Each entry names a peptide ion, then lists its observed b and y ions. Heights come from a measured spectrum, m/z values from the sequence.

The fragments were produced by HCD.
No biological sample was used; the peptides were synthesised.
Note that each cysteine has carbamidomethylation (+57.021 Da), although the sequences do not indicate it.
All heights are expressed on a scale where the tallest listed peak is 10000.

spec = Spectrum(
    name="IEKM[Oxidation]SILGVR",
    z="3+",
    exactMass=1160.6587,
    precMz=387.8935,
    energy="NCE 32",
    mz=[175.119, 222.650, 243.134, 274.187, 303.152, 331.209, 371.229, 444.293, 460.273, 518.264, 557.377, 605.296, 644.409, 718.380, 791.444],
    intensity=[3201, 200, 600, 400, 200, 7002, 400, 10000, 500, 200, 700, 700, 1899, 200, 600],
    ion=["y1", "y4^2", "b2", "y2", "b5^2", "y3", "b3", "y4", "y8^2", "b4", "y5", "b5", "y6", "b6", "y7"]
)

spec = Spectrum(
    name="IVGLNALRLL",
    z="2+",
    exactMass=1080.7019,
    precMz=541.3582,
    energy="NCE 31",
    mz=[213.160, 245.186, 270.181, 401.287, 419.269, 484.816, 514.371, 585.408, 699.451, 812.535, 837.531, 869.557, 968.625],
    intensity=[2400, 200, 1801, 400, 200, 300, 900, 1000, 3501, 700, 200, 10000, 1200],
    ion=["b2", "y2", "b3", "y3", "b8^2", "y9^2", "y4", "y5", "y6", "y7", "b8", "y8", "y9"]
)

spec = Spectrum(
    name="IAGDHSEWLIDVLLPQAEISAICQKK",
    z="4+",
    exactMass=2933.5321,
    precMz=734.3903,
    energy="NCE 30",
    mz=[147.113, 185.128, 275.208, 448.698, 458.247, 505.241, 561.783, 563.297, 574.311, 619.296, 638.340, 668.830, 676.381, 686.866, 710.310, 725.372, 743.408, 747.418, 799.950, 834.450, 849.485, 896.390, 906.998, 947.534, 963.540, 1009.474, 1076.577, 1122.558, 1147.614, 1237.585, 1275.673, 1336.653, 1372.725, 1375.713],
    intensity=[200, 300, 200, 500, 400, 900, 400, 500, 100, 2100, 300, 800, 300, 10000, 600, 200, 2700, 400, 1801, 900, 600, 2600, 1700, 600, 400, 3201, 300, 400, 700, 1100, 100, 400, 1600, 200],
    ion=["y1", "b2", "y2", "b8^2", "y12^3", "b9^2", "b10^2", "y4", "y10^2", "b11^2", "y11^2", "b12^2", "y5", "y12^2", "b7", "b13^2", "y13^2", "y6", "y14^2", "y7", "y15^2", "b8", "y16^2", "y8", "y17^2", "b9", "y9", "b10", "y10", "b11", "y11", "b12", "y12", "y24^2"]
)

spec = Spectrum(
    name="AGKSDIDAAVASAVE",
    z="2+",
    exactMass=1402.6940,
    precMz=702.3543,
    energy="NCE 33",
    mz=[148.060, 247.129, 257.161, 318.166, 344.193, 379.688, 405.198, 415.206, 459.220, 464.740, 476.235, 500.259, 543.775, 572.304, 575.304, 579.293, 687.331, 758.368, 829.405, 928.473, 999.511, 1086.543, 1157.580],
    intensity=[3401, 6099, 400, 400, 200, 1400, 400, 5298, 800, 5098, 400, 1801, 800, 1400, 200, 200, 1100, 2400, 10000, 3101, 1300, 800, 1801],
    ion=["y1", "y2", "b3", "y3", "b4", "b8^2", "y4", "b9^2", "b5", "b10^2", "y5", "b11^2", "b12^2", "b6", "y6", "b13^2", "b7", "b8", "b9", "b10", "b11", "b12", "b13"]
)

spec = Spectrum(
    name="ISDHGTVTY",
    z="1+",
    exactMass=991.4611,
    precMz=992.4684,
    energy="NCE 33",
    mz=[283.129, 453.209, 510.231, 611.278, 677.325, 710.347, 792.352, 811.394],
    intensity=[700, 5801, 5698, 10000, 2700, 7500, 1100, 1600],
    ion=["y2", "b4", "b5", "b6", "y6", "b7", "y7", "b8"]
)

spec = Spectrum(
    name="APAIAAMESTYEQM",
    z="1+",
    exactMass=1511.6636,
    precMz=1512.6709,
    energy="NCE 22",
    mz=[495.293, 626.333, 755.376, 842.408, 943.455, 1018.386, 1106.519, 1235.561, 1363.620],
    intensity=[1500, 2100, 6401, 3000, 3101, 1899, 4099, 10000, 7402],
    ion=["b6", "b7", "b8", "b9", "b10", "y8", "b11", "b12", "b13"]
)

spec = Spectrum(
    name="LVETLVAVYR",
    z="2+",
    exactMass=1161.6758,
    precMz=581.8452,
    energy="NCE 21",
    mz=[175.119, 213.160, 338.182, 342.202, 437.251, 443.250, 475.769, 508.288, 525.303, 556.334, 607.356, 655.403, 720.440, 726.440, 821.488, 825.508, 950.531, 988.571, 1049.599],
    intensity=[200, 5898, 1700, 1801, 1899, 2000, 1300, 5200, 200, 2600, 8501, 1500, 2300, 900, 3999, 600, 10000, 100, 300],
    ion=["y1", "b2", "y2", "b3", "y3", "b4", "y8^2", "y4", "y9^2", "b5", "y5", "b6", "y6", "b7", "y7", "b8", "y8", "b9", "y9"]
)

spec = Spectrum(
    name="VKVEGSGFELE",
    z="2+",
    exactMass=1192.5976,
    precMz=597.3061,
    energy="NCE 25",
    mz=[148.060, 228.171, 261.145, 327.239, 390.187, 402.716, 456.282, 467.237, 513.303, 523.779, 600.335, 657.357, 738.330, 804.425, 867.373, 933.468, 966.441, 1046.552],
    intensity=[10000, 1500, 8999, 500, 400, 300, 1000, 2300, 200, 1000, 400, 200, 400, 800, 100, 4900, 300, 1300],
    ion=["y1", "b2", "y2", "b3", "y3", "b8^2", "b4", "b9^2", "b5", "b10^2", "b6", "b7", "y7", "b8", "y8", "b9", "y9", "b10"]
)